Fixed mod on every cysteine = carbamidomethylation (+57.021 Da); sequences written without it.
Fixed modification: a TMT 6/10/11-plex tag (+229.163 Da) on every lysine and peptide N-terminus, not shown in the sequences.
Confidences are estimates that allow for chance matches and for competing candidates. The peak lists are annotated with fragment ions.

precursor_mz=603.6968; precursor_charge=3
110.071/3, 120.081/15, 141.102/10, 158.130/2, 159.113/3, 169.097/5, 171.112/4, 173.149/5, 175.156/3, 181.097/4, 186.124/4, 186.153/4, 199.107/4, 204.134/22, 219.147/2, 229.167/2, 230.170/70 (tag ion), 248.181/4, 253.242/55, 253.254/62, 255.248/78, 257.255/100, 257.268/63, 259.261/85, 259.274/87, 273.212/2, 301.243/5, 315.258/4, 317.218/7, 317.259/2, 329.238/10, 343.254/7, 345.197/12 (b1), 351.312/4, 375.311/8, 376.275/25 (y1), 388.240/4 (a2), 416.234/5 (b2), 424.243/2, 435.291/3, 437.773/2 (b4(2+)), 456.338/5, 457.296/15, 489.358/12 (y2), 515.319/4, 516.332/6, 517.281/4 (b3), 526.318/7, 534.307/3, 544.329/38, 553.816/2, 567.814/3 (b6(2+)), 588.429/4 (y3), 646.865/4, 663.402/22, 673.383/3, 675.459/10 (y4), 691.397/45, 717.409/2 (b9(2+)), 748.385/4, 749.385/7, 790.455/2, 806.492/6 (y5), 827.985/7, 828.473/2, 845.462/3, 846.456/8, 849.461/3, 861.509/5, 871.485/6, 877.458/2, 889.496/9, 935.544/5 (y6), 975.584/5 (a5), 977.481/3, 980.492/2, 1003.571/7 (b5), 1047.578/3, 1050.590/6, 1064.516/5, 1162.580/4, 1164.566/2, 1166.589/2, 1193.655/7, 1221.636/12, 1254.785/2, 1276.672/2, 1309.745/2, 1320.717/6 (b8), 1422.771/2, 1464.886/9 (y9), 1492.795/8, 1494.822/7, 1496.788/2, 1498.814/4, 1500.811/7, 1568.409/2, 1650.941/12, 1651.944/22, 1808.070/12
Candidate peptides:
1) DATKEMSVLK, 0.90
Modifications: only the fixed ones
Chemical formula: C71[13C]12H144N15[15N]3O23S
Precursor mass error: -0.0 ppm
Matched intensity: 16%

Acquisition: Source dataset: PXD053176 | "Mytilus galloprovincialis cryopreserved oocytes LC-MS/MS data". Sample origin: Mytilus galloprovincialis. Conditions of this sample: material: oocytes; multiplexed conditions: seawater control, DMSO 1.5 M, ethylene glycol 1.5 M, each cryoprotectant with flash freezing or monitored slow freezing; fraction: 5. The peptides come from proteins digested with trypsin. Which instrument? LTQ Orbitrap Elite.